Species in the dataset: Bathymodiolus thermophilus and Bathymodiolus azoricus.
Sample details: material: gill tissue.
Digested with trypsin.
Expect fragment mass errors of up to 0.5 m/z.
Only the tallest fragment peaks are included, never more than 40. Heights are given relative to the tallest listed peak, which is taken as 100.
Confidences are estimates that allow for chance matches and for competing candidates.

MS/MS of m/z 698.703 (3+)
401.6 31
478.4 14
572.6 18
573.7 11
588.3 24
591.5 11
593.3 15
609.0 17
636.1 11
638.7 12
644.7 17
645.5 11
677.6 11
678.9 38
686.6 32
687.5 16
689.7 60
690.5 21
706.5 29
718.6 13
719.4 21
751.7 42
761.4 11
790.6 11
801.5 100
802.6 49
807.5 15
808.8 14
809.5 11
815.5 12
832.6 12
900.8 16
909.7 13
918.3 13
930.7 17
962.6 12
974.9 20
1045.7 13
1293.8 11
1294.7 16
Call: YLANMLTAGNDEPIIFALK
Estimated confidence: near certain
Formula: C96H152N22O28S
Theoretical neutral mass: 2093.0867 Da
Intensity explained: 51%
Bonds covered: 12 of 18
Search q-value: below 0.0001
Precursor neutral mass: 2093.087 Da
Order taken from the database: Y1-L2, A3-M5, G9-N10, P13-I14, F16-A17
Peak identities: [(401.6, "y7 2+"), (478.4, "y4"), (591.5, "y5"), (593.3, "b5"), (609.0, "y11 2+"), (644.7, "y12 2+"), (706.5, "b6"), (751.7, "y14 2+"), (801.5, "y7"), (802.6, "y7 13C"), (807.5, "b7"), (900.8, "y17-H2O 2+"), (909.7, "y17 2+"), (918.3, "b17 2+"), (930.7, "y8"), (974.9, "b18 2+"), (1045.7, "y9")]